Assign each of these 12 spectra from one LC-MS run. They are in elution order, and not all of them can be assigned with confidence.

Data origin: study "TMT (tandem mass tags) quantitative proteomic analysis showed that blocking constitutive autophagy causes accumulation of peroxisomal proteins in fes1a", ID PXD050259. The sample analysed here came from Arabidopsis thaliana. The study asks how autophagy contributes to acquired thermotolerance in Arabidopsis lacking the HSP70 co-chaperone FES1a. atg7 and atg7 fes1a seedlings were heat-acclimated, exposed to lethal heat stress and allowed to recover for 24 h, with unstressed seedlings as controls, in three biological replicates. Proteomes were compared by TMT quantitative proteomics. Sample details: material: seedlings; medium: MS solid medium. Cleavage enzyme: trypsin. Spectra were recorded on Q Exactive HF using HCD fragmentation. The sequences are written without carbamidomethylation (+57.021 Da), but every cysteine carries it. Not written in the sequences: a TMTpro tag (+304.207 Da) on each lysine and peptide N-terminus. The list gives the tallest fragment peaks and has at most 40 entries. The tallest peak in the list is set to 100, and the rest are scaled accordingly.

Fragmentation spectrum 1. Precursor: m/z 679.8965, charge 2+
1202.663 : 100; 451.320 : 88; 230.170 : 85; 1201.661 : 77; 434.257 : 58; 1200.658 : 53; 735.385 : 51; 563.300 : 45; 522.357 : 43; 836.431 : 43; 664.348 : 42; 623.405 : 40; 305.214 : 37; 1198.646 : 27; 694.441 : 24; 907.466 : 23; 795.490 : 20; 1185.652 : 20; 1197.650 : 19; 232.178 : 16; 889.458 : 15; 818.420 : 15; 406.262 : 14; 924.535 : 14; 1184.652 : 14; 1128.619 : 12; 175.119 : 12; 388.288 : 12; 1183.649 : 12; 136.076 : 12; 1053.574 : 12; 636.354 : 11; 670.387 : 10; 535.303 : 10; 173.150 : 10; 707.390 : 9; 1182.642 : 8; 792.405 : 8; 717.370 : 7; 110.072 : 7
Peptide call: EETATAK picked at isotope +1
Confidence in the match: 0.99
Elemental formula: C46[13C]14H102N10[15N]4O20
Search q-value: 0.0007
Precursor neutral mass: 1357.778 Da (M+1 peak)
Order taken from the database: none
Peak assignments: 305.214 (intact tag), 406.262 (a1), 434.257 (b1), 451.320 (y1), 522.357 (y2), 535.303 (a2), 563.300 (b2), 623.405 (y3), 636.354 (a3), 664.348 (b3), 670.387 (prec-H2O 2+), 694.441 (y4), 707.390 (a4), 717.370 (b4-H2O), 735.385 (b4), 795.490 (y5), 818.420 (b5-H2O), 836.431 (b5), 889.458 (b6-H2O), 907.466 (b6), 924.535 (y6)

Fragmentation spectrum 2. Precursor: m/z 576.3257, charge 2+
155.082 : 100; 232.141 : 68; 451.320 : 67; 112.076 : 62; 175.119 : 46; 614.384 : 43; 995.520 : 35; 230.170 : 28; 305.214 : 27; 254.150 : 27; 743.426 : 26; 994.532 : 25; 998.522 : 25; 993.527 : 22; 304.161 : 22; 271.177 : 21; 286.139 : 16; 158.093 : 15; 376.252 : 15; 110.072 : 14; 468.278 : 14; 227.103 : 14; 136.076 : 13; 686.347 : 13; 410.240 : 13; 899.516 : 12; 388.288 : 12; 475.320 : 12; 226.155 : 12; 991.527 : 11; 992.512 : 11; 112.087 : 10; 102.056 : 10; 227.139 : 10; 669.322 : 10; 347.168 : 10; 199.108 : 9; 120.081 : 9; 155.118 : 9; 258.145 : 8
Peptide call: AVLSEDGR picked at isotope +1
Confidence in the match: 0.98
Elemental formula: C42[13C]7H84N12[15N]2O17
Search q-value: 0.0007
Precursor neutral mass: 1150.637 Da (M+1 peak)
Order taken from the database: L3-E5
Peak assignments: 102.056 (imm(E)), 112.087 (imm(R-NH3)), 158.093 (y1-NH3), 175.119 (y1), 232.141 (y2), 305.214 (intact tag), 347.168 (y3), 376.252 (b1), 475.320 (b2)

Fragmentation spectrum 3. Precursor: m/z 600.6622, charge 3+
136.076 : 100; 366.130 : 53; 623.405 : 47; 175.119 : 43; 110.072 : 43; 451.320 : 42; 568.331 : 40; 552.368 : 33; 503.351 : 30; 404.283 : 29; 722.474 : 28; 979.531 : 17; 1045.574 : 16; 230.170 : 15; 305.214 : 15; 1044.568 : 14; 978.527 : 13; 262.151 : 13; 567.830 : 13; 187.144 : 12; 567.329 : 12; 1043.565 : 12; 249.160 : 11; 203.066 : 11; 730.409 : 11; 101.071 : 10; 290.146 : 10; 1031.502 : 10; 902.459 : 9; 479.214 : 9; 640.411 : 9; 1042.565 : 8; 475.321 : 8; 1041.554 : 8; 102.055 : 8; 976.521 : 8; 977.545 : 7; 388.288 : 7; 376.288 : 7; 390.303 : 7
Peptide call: VVHQEGDVEIVDR picked at isotope +1
Confidence in the match: 0.99
Elemental formula: C71[13C]7H128N20[15N]2O26
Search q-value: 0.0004
Precursor neutral mass: 1798.965 Da (M+1 peak)
Order taken from the database: G6-D7, V8-V11
Peak assignments: 101.071 (imm(Q)), 102.055 (imm(E)), 110.072 (imm(H)), 175.119 (y1), 290.146 (y2), 305.214 (intact tag), 376.288 (a1), 404.283 (b1), 503.351 (b2), 640.411 (b3), 730.409 (y6), 902.459 (y8), 1031.502 (y9)

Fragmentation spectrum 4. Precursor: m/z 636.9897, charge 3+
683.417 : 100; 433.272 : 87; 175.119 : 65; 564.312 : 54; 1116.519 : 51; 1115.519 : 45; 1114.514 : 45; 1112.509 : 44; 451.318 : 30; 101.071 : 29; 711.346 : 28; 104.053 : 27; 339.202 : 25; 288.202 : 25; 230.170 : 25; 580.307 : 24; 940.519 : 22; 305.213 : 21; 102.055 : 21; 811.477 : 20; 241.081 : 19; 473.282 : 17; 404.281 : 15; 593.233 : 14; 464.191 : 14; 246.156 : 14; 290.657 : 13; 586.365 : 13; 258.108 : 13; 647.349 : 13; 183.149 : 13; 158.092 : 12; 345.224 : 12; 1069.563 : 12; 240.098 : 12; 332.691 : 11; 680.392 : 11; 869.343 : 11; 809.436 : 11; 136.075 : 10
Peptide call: QM[Oxidation]MQEEQPLQVAR picked at isotope +1
Confidence in the match: 0.45
Next best: QMM[Oxidation]QEEQPLQVAR picked at isotope +1 0.35; QM[Oxidation]MQ[Deamidated]EEQPLQVAR 0.10
Precursor neutral mass: 1907.947 Da (M+1 peak)
Peak assignments for the first candidate: 101.071 (imm(Q)), 102.055 (imm(E)), 104.053 (imm(M)), 158.092 (y1-NH3), 175.119 (y1), 240.098 (int(QE-H2O)), 246.156 (y2), 258.108 (int(QE)), 305.213 (intact tag), 339.202 (int(QPL)), 345.224 (y3), 433.272 (b1), 473.282 (y4), 580.307 (b2), 586.365 (y5), 647.349 (b3-CH4SO), 683.417 (y6), 711.346 (b3), 811.477 (y7), 940.519 (y8), 1069.563 (y9)

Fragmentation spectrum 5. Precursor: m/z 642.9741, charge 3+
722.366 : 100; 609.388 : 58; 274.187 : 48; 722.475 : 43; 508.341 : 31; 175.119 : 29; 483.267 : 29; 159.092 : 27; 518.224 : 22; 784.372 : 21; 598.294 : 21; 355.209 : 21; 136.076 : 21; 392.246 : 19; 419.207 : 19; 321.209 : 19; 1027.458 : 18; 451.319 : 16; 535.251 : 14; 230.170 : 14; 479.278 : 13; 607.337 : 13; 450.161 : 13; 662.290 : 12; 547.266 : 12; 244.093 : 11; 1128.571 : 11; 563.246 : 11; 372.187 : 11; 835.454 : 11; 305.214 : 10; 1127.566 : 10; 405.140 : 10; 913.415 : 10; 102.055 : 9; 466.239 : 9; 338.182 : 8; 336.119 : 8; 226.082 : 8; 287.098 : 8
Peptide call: SSQDINEWDQPM[Oxidation]R picked at isotope +1
Confidence in the match: 0.98
Elemental formula: C74[13C]7H125N21[15N]2O29S
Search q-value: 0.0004
Precursor neutral mass: 1925.900 Da (M+1 peak)
Order taken from the database: N6-W8, P11-M12
Peak assignments: 102.055 (imm(E)), 159.092 (imm(W)), 175.119 (y1), 305.214 (intact tag), 355.209 (y3-CH4SO), 392.246 (b1), 419.207 (y3), 479.278 (b2), 483.267 (y4-CH4SO), 547.266 (y4), 598.294 (y5-CH4SO), 607.337 (b3), 662.290 (y5), 722.366 (b4), 784.372 (y6-CH4SO), 835.454 (b5), 913.415 (y7-CH4SO), 1027.458 (y8-CH4SO)

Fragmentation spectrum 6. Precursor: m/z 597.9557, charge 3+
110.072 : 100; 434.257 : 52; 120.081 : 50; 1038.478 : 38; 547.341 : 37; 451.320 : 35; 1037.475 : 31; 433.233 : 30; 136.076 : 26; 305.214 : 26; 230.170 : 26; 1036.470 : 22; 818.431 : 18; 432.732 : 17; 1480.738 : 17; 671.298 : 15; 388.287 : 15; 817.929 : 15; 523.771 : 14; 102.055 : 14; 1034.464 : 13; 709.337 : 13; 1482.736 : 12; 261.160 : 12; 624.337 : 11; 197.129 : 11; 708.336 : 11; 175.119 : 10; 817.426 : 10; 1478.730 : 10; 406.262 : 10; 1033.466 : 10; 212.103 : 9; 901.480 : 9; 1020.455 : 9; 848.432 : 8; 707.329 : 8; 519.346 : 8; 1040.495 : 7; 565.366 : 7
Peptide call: TM[Oxidation]AFSSAEEAAAER picked at isotope +1
Confidence in the match: 0.30
Precursor neutral mass: 1790.845 Da (M+1 peak)
Peak assignments: 102.055 (imm(E)), 120.081 (imm(F)), 175.119 (y1), 305.214 (intact tag), 406.262 (b1), 624.337 (b3), 1020.455 (y10)

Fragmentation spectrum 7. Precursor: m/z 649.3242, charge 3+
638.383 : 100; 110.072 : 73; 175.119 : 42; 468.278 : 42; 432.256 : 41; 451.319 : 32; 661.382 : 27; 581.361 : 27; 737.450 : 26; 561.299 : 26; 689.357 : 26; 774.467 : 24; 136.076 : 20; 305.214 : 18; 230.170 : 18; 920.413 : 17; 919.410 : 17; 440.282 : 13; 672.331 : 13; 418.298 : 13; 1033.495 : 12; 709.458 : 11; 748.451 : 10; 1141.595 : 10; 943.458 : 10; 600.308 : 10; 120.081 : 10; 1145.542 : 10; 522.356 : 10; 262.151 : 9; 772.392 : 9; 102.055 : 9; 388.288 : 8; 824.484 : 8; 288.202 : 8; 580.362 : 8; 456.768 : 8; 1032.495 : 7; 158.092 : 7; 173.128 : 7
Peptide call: YLGVSN[Deamidated]GNM[Oxidation]QEGSLR
Confidence in the match: 0.75
Next best: YLGVSNGN[Deamidated]M[Oxidation]QEGSLR 0.10
Precursor neutral mass: 1944.951 Da
Peak assignments for the first candidate: 102.055 (imm(E)), 136.076 (imm(Y)), 158.092 (y1-NH3), 175.119 (y1), 288.202 (y2), 305.214 (intact tag), 432.256 (y4), 440.282 (a1), 468.278 (b1), 561.299 (y5), 581.361 (b2), 638.383 (b3), 672.331 (y6-NH3), 689.357 (y6), 709.458 (a4), 737.450 (b4), 772.392 (y7-CH4SO), 824.484 (b5), 943.458 (y9-CH4SO)

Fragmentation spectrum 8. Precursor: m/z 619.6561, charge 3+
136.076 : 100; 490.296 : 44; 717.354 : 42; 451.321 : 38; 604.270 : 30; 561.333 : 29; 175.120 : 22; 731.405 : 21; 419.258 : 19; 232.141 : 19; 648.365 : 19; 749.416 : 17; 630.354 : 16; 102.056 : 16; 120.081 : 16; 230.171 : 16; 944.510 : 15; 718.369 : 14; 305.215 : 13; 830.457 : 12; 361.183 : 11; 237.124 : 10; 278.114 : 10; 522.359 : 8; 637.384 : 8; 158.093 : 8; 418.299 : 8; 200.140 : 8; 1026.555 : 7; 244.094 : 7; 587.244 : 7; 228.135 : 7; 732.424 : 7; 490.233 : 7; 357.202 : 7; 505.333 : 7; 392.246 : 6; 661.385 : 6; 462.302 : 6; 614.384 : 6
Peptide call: NAASTYNILNEEGR picked at isotope +1
Confidence in the match: 0.99
Elemental formula: C72[13C]7H127N21[15N]2O28
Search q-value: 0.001
Precursor neutral mass: 1855.946 Da (M+1 peak)
Order taken from the database: Y6-I8, N10-E11
Peak assignments: 102.056 (imm(E)), 136.076 (imm(Y)), 158.093 (y1-NH3), 175.120 (y1), 200.140 (int(NI-CO)), 228.135 (int(NI)), 232.141 (y2), 244.094 (int(NE)), 278.114 (int(YN)), 305.215 (intact tag), 361.183 (y3), 419.258 (b1), 462.302 (a2), 490.296 (b2), 561.333 (b3), 587.244 (y5-NH3), 604.270 (y5), 630.354 (b4-H2O), 648.365 (b4), 717.354 (y6), 731.405 (b5-H2O), 749.416 (b5)

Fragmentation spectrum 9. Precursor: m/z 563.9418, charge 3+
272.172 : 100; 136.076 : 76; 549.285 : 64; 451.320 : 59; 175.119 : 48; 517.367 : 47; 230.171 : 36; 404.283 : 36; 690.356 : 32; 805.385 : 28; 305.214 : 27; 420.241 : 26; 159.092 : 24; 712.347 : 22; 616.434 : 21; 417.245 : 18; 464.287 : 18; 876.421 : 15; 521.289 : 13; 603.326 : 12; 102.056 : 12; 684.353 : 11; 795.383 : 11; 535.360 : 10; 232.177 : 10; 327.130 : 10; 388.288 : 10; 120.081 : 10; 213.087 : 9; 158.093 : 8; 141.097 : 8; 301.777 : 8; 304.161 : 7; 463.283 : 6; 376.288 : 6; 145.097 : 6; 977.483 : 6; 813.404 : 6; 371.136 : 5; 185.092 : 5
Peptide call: DEYTADSWIER picked at isotope +1
Confidence in the match: 0.99
Elemental formula: C68[13C]7H110N16[15N]2O26
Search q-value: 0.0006
Precursor neutral mass: 1688.804 Da (M+1 peak)
Order taken from the database: none
Peak assignments: 102.056 (imm(E)), 136.076 (imm(Y)), 158.093 (y1-NH3), 159.092 (imm(W)), 175.119 (y1), 304.161 (y2), 305.214 (intact tag), 417.245 (y3), 420.241 (b1), 521.289 (a2), 549.285 (b2), 603.326 (y4), 684.353 (a3), 690.356 (y5), 712.347 (b3), 795.383 (b4-H2O), 805.385 (y6), 813.404 (b4), 876.421 (y7)

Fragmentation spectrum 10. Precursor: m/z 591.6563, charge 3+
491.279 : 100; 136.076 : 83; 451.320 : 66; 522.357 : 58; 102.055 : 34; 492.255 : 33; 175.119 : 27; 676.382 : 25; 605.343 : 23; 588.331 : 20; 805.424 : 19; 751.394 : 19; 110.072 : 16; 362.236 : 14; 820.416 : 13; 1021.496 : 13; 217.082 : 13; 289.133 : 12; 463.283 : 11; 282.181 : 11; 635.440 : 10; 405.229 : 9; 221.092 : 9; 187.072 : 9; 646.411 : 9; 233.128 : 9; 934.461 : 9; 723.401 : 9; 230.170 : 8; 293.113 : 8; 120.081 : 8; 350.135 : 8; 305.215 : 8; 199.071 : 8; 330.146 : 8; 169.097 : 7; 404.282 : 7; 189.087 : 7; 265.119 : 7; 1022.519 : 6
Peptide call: unassigned
Precursor neutral mass: 1771.947 Da

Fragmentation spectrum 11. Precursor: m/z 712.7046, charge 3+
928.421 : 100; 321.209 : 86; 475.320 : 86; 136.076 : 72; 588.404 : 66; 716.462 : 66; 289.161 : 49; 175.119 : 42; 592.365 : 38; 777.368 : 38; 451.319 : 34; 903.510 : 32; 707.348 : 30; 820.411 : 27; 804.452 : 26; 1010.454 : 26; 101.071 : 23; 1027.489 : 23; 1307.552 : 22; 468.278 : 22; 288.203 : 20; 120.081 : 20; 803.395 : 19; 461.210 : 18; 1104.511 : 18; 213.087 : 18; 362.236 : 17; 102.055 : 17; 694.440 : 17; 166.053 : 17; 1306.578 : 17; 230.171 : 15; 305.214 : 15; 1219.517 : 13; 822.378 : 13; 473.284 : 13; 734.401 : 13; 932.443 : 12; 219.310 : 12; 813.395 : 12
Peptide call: GLLQISN[Deamidated]GDESNENIAR picked at isotope +1
Confidence in the match: 0.90
Elemental formula: C82[13C]7H148N24[15N]2O34
Precursor neutral mass: 2135.092 Da (M+1 peak)
Order taken from the database: I5-S6, N7-D9, S11-E13, N14-A16
Peak assignments: 101.071 (imm(Q)), 102.055 (imm(E)), 175.119 (y1), 305.214 (intact tag), 362.236 (b1), 473.284 (y4), 475.320 (b2), 588.404 (b3), 716.462 (b4), 803.395 (y7), 822.378 (y15-NH3 2+), 932.443 (y8), 1219.517 (y11)

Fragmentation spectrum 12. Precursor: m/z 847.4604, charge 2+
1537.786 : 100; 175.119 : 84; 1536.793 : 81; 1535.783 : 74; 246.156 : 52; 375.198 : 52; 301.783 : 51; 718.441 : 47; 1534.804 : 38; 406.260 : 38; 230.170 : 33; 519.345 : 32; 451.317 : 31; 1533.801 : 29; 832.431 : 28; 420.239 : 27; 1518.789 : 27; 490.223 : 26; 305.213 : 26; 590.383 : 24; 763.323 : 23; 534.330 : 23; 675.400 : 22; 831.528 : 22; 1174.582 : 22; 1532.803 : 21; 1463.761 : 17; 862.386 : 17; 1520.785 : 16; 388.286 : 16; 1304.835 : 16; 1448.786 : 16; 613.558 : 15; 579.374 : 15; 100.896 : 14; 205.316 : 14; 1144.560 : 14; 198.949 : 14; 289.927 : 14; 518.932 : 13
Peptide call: TLAQIVGSEDEAR picked at isotope +1
Confidence in the match: 0.99
Elemental formula: C65[13C]7H122N18[15N]2O26
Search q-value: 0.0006
Precursor neutral mass: 1692.906 Da (M+1 peak)
Order taken from the database: G7-E9
Peak assignments: 175.119 (y1), 246.156 (y2), 305.213 (intact tag), 375.198 (y3), 406.260 (b1), 490.223 (y4), 519.345 (b2), 590.383 (b3), 718.441 (b4), 763.323 (y7), 831.528 (b5), 862.386 (y8), 1174.582 (y11), 1518.789 (b12)